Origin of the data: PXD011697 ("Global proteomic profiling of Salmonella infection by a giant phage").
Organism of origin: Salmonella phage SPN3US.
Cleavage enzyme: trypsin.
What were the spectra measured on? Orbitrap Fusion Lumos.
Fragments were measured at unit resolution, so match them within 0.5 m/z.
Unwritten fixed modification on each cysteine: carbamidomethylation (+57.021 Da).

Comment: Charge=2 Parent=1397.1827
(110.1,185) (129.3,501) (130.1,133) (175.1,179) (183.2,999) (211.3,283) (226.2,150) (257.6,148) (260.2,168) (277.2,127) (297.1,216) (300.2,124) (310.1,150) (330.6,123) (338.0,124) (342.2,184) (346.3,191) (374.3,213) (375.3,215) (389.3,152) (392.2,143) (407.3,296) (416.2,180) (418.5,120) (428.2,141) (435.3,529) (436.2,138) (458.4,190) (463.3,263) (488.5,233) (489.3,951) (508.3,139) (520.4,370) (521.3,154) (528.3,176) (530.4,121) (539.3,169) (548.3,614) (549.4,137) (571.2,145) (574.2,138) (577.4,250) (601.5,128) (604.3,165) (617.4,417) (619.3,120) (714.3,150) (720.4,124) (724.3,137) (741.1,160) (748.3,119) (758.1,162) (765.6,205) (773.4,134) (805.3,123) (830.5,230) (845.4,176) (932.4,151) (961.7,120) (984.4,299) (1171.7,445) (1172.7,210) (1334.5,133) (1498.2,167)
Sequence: VAEYVKDDEAFLFTYGDGVADLDIK (confidence 0.90)
Modified residues: none; Chemical formula: C128H189N27O43; Precursor error: +2.7 ppm; Explained intensity: 18%; Backbone bonds with an ion: 8 of 24; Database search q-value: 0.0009; Observed mass: 2792.351 Da; Residues whose order the peaks leave open: V1-E3, V5-D7, D8-D17, V19-D21, I24-K25
Matched peaks: 260.2 = y2 | 375.3 = y3 | 488.5 = y4 | 773.4 = y7 | 830.5 = y8 | 300.2 = b3 | 463.3 = b4 | 805.3 = b7 | 129.3 = y1-H2O | 435.3 = a4